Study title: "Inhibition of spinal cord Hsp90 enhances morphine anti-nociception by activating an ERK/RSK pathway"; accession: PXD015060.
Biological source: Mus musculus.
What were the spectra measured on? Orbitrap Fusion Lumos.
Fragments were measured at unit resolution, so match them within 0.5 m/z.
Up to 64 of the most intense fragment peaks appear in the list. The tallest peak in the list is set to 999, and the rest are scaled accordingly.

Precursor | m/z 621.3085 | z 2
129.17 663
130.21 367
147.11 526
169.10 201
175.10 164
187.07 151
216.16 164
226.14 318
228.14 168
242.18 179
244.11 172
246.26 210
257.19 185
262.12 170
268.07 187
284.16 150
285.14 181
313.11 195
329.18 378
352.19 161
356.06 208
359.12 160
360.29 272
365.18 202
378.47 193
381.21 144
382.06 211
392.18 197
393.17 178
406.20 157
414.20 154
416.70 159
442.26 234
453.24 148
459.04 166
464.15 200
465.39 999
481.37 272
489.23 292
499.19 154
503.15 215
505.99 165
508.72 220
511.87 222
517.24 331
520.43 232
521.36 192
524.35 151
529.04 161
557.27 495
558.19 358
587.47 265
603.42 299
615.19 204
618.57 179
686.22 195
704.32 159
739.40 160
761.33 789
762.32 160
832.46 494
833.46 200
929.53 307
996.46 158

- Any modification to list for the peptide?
  Yes, the peptide is modified: ammonia loss on the N-terminus.

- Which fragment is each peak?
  {"y1-18": 129.17, "y1": 147.11, "b2": 226.14, "y2": 246.26, "a3": 285.14, "b3": 313.11, "y3": 360.29, "y7^2+": 381.21, "b4-18": 392.18, "a5": 453.24, "b5-17": 464.15, "y9^2+": 465.39, "b5": 481.37, "y4": 489.23, "y6": 704.32, "y7": 761.33, "y7 isotope": 762.32, "y8": 832.46, "y8 isotope": 833.46, "y9": 929.53, "b10": 996.46}

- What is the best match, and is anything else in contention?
  [Ammonia-loss]-QNSPAGSKENVK
Posterior probability: 99%